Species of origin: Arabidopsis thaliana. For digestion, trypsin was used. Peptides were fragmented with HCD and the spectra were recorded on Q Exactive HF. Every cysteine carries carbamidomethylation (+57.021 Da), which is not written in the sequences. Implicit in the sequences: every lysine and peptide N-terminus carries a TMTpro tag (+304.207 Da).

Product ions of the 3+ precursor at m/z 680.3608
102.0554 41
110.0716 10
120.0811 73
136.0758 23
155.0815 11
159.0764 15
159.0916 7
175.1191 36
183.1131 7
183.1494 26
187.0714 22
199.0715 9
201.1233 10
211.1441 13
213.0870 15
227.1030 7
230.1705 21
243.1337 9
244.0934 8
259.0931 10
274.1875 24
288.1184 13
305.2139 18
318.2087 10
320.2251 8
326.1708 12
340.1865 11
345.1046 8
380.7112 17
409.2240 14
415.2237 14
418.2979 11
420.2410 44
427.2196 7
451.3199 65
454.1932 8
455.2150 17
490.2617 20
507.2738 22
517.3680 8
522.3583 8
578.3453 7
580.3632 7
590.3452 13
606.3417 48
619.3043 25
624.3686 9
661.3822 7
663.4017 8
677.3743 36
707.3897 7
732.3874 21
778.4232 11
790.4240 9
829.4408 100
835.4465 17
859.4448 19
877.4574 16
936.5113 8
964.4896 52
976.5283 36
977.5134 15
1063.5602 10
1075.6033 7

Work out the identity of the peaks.
y1 +R at 175.1191; y2 +V at 274.1875; y4 +SE at 490.2617; y5 +E at 619.3043; y6 +L at 732.3874; y7 +P at 829.4408; y7++ at 415.2237; b1 +N[Deamidated] at 420.2410; b2 +S at 507.2738; b3 +V at 606.3417; b4 +A at 677.3743; b5 +T at 778.4232; b6 +G at 835.4465; b7 +E at 964.4896; b8 +V at 1063.5602; a3 at 578.3453; int. TG at 159.0764; int. PL-CO at 183.1494; int. GE at 187.0714; int. PL at 211.1441; int. LE at 243.1337; int. TGE at 288.1184; int. PLE at 340.1865; int. PLES at 427.2196; imm. E at 102.0554; imm. F at 120.0811; whole tag at 305.2139

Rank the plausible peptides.
N[Deamidated]SVATGEVFPLESEVR (almost certain)

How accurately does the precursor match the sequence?
m/z (calc) = 680.3587; error = +3.1 ppm.

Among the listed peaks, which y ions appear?
y1, y2, y4, y5, y6 and y7.

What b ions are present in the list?
b1, b2, b3, b4, b5, b6, b7 and b8.

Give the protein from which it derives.
3-isopropylmalate dehydratase small subunit 2 (SSU2, Q9ZW84), residues 179 to 194; number of other genes with the same peptide: 1.